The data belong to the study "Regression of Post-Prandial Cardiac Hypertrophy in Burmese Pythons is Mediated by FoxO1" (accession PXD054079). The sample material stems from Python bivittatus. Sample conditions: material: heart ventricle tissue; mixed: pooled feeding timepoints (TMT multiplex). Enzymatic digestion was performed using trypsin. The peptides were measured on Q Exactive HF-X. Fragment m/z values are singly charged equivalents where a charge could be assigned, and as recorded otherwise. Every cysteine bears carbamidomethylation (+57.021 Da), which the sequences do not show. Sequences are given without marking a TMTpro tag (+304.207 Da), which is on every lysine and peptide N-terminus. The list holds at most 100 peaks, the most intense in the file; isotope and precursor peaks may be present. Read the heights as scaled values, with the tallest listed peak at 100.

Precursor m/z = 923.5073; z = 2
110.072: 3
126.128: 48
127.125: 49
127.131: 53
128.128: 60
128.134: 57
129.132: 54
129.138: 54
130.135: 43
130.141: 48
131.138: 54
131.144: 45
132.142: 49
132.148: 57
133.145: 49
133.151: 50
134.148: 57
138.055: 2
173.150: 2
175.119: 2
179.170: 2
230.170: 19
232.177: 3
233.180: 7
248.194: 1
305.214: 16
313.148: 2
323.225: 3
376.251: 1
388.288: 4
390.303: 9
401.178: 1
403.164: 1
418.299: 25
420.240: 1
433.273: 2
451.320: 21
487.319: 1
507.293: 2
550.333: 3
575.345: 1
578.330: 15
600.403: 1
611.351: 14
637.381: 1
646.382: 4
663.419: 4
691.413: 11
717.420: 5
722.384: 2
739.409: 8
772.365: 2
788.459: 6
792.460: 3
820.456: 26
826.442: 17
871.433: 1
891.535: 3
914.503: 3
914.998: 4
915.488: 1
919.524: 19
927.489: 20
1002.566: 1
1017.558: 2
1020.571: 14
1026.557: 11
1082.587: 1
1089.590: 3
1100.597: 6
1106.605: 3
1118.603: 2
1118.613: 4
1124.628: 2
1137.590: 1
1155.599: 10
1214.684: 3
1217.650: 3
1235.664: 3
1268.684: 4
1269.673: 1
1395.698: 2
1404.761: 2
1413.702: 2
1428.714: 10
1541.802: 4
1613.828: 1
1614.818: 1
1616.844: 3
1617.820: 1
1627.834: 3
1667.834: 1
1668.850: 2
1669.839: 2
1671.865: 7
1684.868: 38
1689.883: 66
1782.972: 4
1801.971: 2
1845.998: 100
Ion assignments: 451.320 y1, 611.351 y2, 739.409 y3, 826.442 y4, 927.489 y5, 1026.557 y6, 1155.599 y7, 1268.684 y8, 1428.714 y9, 418.299 b1, 578.330 b2, 691.413 b3, 820.456 b4, 919.524 b5, 1020.571 b6, 1235.664 b8, 1395.698 b9, 722.384 y3-NH3, 1137.590 y7-H2O, 1002.566 b6-H2O, 1089.590 b7-H2O, 1217.650 b8-H2O, 390.303 a1, 550.333 a2, 663.419 a3, 792.460 a4, 891.535 a5, 914.503 parent-H2O++, 914.998 parent-NH3++, 1845.998 parent, 403.164 CIE internal, 305.214 intact tag, 126.128 tag reporter, 127.125 tag reporter, 127.131 tag reporter, 128.128 tag reporter, 128.134 tag reporter, 129.132 tag reporter, 129.138 tag reporter, 130.135 tag reporter, 130.141 tag reporter, 131.138 tag reporter, 131.144 tag reporter, 132.142 tag reporter, 132.148 tag reporter, 133.145 tag reporter, 133.151 tag reporter, 134.148 tag reporter
Candidates, best first:
1) LCIEVTSQCK | 0.99
Neutral mass: 1845.000 Da
Residues the ladder does not order: none